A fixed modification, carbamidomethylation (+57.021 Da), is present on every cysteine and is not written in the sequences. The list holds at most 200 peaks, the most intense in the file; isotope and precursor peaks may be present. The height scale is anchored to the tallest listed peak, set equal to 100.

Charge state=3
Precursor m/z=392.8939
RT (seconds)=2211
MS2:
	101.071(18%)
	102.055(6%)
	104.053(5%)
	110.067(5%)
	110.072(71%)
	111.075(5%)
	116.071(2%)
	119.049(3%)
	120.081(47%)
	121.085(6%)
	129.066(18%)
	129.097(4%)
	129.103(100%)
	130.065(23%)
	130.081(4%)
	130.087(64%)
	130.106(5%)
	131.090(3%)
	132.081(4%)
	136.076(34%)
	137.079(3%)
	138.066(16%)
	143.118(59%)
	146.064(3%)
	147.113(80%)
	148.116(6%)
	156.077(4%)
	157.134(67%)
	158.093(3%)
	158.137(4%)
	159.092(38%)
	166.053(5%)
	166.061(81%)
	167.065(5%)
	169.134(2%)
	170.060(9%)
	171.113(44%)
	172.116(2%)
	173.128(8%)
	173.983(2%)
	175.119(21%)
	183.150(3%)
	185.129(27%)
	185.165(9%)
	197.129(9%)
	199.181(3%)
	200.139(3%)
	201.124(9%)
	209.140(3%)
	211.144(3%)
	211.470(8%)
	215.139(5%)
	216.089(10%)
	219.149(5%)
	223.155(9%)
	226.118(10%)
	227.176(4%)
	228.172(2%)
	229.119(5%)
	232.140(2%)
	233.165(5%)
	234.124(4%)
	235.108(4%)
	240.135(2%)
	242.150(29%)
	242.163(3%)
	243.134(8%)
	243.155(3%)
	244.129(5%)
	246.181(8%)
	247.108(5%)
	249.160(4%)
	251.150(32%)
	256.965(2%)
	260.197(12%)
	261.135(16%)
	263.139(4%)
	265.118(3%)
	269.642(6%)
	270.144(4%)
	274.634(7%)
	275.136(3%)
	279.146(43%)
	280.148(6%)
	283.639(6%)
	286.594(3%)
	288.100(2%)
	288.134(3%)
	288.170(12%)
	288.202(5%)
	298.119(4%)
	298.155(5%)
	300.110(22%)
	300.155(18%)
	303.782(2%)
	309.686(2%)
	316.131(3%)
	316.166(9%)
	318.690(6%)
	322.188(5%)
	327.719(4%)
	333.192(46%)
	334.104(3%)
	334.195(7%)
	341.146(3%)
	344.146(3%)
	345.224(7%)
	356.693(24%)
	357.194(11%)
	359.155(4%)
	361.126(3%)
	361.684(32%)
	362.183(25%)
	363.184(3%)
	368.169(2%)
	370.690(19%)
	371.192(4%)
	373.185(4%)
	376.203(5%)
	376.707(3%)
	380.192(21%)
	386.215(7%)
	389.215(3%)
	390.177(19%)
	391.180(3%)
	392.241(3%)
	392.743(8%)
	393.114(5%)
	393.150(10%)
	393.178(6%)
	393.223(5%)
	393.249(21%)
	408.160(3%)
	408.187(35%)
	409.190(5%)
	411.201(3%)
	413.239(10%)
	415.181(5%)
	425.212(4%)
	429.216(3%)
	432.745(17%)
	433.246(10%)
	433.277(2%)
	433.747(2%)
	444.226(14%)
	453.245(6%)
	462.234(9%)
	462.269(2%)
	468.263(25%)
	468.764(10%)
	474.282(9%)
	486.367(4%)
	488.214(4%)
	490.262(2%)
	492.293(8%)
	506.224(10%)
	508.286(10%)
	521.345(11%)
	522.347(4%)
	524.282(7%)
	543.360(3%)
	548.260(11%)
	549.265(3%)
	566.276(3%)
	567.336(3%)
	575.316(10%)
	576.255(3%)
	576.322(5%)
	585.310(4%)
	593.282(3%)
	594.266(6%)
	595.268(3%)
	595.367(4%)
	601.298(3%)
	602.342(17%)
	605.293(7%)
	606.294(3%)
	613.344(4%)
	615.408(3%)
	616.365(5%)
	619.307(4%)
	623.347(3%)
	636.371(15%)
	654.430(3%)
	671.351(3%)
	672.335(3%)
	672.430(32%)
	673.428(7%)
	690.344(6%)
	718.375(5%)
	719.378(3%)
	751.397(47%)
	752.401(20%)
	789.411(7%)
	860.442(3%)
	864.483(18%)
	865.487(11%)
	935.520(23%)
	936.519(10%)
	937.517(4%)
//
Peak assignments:
m/z 147.113: y1
m/z 246.181: y2
m/z 197.129: y3++
m/z 521.345: y4
m/z 636.371: y5
m/z 318.690: y5++
m/z 751.397: y6
m/z 376.203: y6++
m/z 864.483: y7
m/z 432.745: y7++
m/z 935.520: y8
m/z 468.263: y8++
m/z 129.066: b2
m/z 242.150: b3
m/z 129.103: y1-H2O
m/z 130.087: y1-NH3
m/z 228.172: y2-H2O
m/z 309.686: y5-H2O++
m/z 101.071: a2
m/z 300.155: internal ALN[Deamidated]
m/z 344.146: internal LN[Deamidated]D
m/z 359.155: internal N[Deamidated]DK
m/z 413.239: internal LALN[Deamidated]
m/z 415.181: internal ALN[Deamidated]D
m/z 490.262: internal DKFV
m/z 506.224: internal N[Deamidated]DKF
m/z 120.081: imm(F)
m/z 121.085: imm(F) iso1
m/z 131.090: y1-NH3 iso1
m/z 148.116: y1 iso1
m/z 243.155: b3 iso1
m/z 376.707: y6++ iso1
m/z 433.246: y7++ iso1
m/z 433.747: y7++ iso2
m/z 468.764: y8++ iso1
m/z 522.347: y4 iso1
m/z 752.401: y6 iso1
m/z 865.487: y7 iso1
m/z 936.519: y8 iso1
m/z 937.517: y8 iso2
Leading candidate: AGLALN[Deamidated]DKFVK
Confidence: 0.99
Other candidates: nothing close
PTMs: deamidation on N6 | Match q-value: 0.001 | Protein match: Glyceraldehyde-3-phosphate dehydrogenase (LOC116300146, A0A6P8I9T7) | Location: 299-309 | Observed mass: 1175.660 Da

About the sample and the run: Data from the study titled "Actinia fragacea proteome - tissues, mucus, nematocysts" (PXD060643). Species of origin: Actinia fragacea. Conditions of this sample: extract: SDT buffer protein extract, trypsin digest. Proteins were digested with trypsin. For these measurements the instrument was Q Exactive HF and fragmentation was done by HCD.